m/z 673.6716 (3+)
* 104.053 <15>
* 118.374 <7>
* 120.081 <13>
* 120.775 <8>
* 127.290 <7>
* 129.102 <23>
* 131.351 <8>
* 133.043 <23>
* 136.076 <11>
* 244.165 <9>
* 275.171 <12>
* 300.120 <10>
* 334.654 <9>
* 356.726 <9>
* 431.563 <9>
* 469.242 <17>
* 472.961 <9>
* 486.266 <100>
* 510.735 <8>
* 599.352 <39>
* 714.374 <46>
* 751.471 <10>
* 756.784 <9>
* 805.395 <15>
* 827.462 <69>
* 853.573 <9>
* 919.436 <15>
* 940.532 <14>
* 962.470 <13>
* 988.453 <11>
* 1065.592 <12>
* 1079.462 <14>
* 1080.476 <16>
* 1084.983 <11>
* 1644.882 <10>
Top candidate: KIMDVSMNC(cam)ILDLPNQK (0.99)
PTMs: carbamidomethylation on C9
Calculated monoisotopic mass: 2017.9999 Da
Order not fixed by the main ion series: K1-M7, P14-N15, Q16-K17
Fragment ions: 275.171 = y2 +QK; 486.266 = y4 +PN; 599.352 = y5 +L; 714.374 = y6 +D; 827.462 = y7 +L; 940.532 = y8 +I; 805.395 = b7; 919.436 = b8 +N; 1079.462 = b9 +C(cam); 129.102 = y1-H2O; 469.242 = y4-NH3; 104.053 = imm M; 133.043 = imm C(cam)

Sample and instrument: The study covers Physcomitrium patens and Arabidopsis thaliana. Digested with trypsin. Instrument = Q Exactive.